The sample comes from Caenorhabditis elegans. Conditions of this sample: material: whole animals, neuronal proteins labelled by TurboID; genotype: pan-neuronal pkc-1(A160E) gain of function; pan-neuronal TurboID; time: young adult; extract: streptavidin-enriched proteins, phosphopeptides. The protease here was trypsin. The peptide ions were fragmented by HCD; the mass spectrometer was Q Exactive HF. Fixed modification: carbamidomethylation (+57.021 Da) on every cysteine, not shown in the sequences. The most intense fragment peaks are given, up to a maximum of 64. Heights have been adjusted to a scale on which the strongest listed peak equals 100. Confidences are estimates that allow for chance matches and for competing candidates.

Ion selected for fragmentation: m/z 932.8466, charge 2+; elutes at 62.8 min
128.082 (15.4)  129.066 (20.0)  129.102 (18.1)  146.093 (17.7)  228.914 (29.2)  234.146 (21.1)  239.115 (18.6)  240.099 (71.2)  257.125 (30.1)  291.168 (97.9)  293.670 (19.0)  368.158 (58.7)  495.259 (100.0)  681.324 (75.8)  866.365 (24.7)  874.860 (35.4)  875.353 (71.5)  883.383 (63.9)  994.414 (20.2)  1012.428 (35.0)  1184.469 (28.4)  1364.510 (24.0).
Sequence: QQQES[Phospho]GDESDGEGFGSK [99%]
PTMs: phosphorylation on S5; Molecular formula: C70H106N21O37P; Explained intensity: 74%; Backbone bonds with an ion: 8 of 16; Observed mass: 1863.679 Da
Fragment assignments:
ion	m/z
y(2)	234.146
y(3)	291.168
y(5)	495.259
y(7)	681.324
y(9)	883.383
y(10)	1012.428
y(12)	1184.469
b(2)	257.125
y(1)-18	129.102
y(9)-17	866.365
y(10)-18	994.414
b(2)-18	239.115
b(2)-17	240.099
b(3)-17	368.158